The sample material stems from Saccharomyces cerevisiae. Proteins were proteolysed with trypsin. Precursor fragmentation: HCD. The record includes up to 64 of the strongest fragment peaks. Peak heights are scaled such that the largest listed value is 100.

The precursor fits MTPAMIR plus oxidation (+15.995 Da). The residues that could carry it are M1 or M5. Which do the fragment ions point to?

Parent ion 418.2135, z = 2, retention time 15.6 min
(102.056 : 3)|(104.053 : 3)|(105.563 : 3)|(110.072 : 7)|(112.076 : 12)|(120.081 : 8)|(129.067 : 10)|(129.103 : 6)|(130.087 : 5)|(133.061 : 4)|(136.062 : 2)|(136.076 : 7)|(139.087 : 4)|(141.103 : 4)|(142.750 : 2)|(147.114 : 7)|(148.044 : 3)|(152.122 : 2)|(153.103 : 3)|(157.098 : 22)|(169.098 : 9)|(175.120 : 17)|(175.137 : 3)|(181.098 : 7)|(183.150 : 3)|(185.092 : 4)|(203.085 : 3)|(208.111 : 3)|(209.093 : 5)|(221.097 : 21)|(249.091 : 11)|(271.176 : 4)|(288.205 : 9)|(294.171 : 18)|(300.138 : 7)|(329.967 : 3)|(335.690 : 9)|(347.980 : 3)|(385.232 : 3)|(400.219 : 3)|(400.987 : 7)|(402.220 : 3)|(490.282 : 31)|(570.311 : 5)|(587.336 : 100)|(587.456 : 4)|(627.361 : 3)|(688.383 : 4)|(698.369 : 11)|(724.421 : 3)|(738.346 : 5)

Modification at M1 explains y5++ at 294.171, y4 at 490.282 and y5 at 587.336; modification at M5 does not. M1 carries the modification: M[Oxidation]TPAMIR.

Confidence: 99%
Interpreted peaks: immonium M 104.053, PA-CO internal 141.103, PA internal 169.098, y1 175.120, b2-CH4SO 185.092, AM internal 203.085, a2 221.097, b2 249.091, y2-NH3 271.176, y2 288.205, y5++ 294.171, PAM internal 300.138, y6-H2O++ 335.690, y3-NH3 402.220, y4 490.282, y5-NH3 570.311, y5 587.336, y6 688.383